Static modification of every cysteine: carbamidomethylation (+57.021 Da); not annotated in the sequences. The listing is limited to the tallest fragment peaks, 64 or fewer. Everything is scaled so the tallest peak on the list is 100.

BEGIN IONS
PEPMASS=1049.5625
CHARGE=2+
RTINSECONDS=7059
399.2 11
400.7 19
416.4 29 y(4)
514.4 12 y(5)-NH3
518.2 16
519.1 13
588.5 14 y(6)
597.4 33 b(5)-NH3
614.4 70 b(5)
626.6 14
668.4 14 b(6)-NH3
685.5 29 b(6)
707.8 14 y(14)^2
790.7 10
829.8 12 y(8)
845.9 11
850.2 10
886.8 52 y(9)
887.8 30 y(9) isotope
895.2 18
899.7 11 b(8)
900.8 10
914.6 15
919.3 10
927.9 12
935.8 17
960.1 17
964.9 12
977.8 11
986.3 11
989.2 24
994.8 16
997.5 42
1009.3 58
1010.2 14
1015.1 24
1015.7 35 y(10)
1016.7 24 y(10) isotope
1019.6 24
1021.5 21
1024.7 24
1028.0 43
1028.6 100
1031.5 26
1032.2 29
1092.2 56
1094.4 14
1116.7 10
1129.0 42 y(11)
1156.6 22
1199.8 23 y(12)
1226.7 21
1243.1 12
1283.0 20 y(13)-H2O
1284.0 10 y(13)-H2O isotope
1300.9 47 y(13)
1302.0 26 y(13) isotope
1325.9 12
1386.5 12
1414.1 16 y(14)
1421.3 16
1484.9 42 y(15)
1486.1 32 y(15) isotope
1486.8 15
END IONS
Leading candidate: [+43.0058]-EVENVAITALEGLKGDLAGR
Confidence in the match: 70%
Runners-up: none found
Observed mass: 2097.110 Da

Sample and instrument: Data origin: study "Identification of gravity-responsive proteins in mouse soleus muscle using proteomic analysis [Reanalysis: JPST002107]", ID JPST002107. organism=Mus musculus. The protein sample was treated with trypsin for digestion. These are CID spectra acquired on LTQ Orbitrap Elite. Low-resolution MS/MS; allow 0.5 m/z on fragment masses.